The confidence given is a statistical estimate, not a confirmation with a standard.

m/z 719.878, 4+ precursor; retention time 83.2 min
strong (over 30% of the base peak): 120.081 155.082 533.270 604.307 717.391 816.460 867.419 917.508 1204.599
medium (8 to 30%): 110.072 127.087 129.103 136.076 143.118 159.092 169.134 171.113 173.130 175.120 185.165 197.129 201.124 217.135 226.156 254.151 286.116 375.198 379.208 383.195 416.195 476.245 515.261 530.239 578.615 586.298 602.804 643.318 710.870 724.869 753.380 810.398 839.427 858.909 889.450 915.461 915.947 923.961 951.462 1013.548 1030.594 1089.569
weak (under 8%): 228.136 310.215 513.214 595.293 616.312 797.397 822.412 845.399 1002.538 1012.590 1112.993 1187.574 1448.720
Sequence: GPVENLAAHLSDPFGNNLLTVIAGTAER
Posterior probability: 99%
Not ruled out: -
Elemental formula: C126H202N36O41
Calculated monoisotopic mass: 2875.4828 Da
Share of listed intensity explained: 81%
Cleavages seen: 20 of 27
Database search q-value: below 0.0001
Neutral mass: 2875.483 Da
Peak identities:
mz,ion
175.120,y1
375.198,y3
476.245,y4
533.270,y5
604.307,y6
717.391,y7
816.460,y8
917.508,y9
1030.594,y10
155.082,b2
254.151,b3
383.195,b4
889.450,b9
1002.538,b10
1089.569,b11
1204.599,b12
602.804,b12^2
1448.720,b14
724.869,b14^2
753.380,b15^2
810.398,b16^2
867.419,b17^2
923.961,b18^2
515.261,y5-18
586.298,y6-18
1012.590,y10-18
1187.574,b12-17
858.909,b17-17^2
127.087,a2
226.156,a3
169.134,internal PV-28
173.130,internal LS-28
197.129,internal PV
201.124,internal LS
228.136,internal NL
286.116,internal GNN
416.195,internal PFGN
530.239,internal PFGNN
643.318,internal PFGNNL
110.072,imm. H
120.081,imm. F

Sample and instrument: Protein cleavage by trypsin. The fragments were produced by HCD.